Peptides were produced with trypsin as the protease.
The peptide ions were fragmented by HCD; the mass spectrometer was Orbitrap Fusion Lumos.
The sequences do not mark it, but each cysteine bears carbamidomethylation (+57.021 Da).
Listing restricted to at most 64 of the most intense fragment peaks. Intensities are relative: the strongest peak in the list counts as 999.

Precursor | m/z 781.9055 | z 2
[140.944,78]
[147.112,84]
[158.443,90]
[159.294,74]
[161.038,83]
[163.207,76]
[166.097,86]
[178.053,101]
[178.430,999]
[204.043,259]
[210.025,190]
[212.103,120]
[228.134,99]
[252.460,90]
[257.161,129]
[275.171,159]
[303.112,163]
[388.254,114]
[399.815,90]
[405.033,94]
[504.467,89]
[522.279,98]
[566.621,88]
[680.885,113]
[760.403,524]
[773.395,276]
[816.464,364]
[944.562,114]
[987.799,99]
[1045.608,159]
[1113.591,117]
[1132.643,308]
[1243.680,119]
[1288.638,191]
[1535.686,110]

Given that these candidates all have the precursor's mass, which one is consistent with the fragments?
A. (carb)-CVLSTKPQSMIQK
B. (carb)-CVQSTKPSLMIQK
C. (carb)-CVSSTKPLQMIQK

(B)

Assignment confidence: 0.90
Peak annotations:
816.464  y7
1132.643  y10
773.395  p-17^2+
204.043  b1
1288.638  b11
303.112  b2
275.171  y2
1045.608  y9
257.161  y2-18
1243.680  y11-17
388.254  y3
944.562  y8
147.112  y1